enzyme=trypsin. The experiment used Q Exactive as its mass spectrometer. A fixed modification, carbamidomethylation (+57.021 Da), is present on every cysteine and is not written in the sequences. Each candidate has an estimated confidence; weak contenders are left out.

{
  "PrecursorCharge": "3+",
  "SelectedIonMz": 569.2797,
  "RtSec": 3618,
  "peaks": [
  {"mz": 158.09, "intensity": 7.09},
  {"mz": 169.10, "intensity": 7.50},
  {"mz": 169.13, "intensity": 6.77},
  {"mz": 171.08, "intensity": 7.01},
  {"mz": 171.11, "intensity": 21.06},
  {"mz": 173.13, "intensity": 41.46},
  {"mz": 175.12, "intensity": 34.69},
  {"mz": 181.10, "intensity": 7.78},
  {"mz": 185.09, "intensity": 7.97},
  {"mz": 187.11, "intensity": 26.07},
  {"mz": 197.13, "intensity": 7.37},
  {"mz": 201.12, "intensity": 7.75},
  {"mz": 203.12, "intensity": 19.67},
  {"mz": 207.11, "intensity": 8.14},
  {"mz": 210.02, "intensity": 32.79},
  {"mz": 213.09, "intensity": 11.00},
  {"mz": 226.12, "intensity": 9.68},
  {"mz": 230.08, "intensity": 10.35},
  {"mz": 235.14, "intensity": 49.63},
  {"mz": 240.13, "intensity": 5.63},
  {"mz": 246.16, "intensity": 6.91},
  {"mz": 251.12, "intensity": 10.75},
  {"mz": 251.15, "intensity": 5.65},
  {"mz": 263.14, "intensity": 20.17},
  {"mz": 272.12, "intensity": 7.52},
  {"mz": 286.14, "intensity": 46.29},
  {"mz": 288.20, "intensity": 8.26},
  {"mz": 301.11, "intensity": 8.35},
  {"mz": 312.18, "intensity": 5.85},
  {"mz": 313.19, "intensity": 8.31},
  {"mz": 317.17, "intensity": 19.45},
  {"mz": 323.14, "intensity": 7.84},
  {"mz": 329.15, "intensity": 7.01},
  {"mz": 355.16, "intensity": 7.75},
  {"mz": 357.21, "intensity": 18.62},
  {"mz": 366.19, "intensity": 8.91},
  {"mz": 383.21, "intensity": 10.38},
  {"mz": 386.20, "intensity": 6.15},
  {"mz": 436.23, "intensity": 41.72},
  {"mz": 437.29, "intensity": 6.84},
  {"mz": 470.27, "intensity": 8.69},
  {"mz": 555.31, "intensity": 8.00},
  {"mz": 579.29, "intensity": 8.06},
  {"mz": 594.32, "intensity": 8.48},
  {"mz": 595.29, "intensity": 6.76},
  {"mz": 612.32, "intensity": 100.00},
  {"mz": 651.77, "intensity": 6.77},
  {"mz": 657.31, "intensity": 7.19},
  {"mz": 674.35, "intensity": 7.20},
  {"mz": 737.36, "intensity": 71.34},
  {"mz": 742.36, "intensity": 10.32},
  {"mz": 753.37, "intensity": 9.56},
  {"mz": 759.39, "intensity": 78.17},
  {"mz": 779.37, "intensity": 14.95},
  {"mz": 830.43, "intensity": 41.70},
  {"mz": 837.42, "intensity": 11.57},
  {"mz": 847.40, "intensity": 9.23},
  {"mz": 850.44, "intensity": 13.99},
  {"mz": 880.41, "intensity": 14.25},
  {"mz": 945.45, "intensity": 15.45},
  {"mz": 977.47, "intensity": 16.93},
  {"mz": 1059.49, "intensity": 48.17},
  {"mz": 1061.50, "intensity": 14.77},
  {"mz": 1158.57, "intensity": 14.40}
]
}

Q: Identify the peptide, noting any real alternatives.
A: LGDVYVNDAFGTAHRA
Chance of being right: 99%

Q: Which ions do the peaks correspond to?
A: 246.16 = y2+, 383.21 = y3+, 612.32 = y6+, 759.39 = y7+, 830.43 = y8+, 945.45 = y9+, 1059.49 = y10+, 1158.57 = y11+, 171.11 = b2+, 286.14 = b3+, 366.19 = y3-NH3+, 594.32 = y6-H2O+, 595.29 = y6-NH3+, 742.36 = y7-NH3+, 272.12 = internal-GDV, 301.11 = internal-NDA, 329.15 = internal-VND